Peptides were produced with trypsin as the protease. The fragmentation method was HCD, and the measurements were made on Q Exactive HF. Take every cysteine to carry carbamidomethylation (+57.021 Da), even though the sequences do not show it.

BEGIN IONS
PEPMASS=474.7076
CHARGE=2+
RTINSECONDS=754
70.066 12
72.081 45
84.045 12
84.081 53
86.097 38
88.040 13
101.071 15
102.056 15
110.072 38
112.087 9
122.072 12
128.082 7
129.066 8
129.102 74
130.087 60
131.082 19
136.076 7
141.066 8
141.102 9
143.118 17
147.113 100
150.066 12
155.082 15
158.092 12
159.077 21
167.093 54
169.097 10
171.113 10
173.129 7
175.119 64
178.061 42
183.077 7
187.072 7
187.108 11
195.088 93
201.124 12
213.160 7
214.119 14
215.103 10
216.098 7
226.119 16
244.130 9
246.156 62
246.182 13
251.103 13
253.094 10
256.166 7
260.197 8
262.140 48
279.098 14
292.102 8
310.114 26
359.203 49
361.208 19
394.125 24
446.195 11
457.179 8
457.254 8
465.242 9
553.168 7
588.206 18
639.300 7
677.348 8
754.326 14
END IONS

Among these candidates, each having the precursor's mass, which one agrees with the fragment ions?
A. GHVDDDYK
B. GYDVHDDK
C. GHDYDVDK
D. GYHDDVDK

Option C: GHDYDVDK.

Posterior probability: 99%
Fragment matches: 147.113 -> y1; 195.088 -> b2; 129.102 -> y1-H2O; 130.087 -> y1-NH3; 167.093 -> a2; 84.081 -> imm K-NH3; 262.140 -> y2; 72.081 -> imm V; 110.072 -> imm H; 310.114 -> b3; 394.125 -> internal DYD; 361.208 -> y3; 588.206 -> b5; 754.326 -> y6; 88.040 -> imm D; 446.195 -> y7 2+; 244.130 -> y2-H2O; 292.102 -> b3-H2O; 136.076 -> imm Y; 639.300 -> y5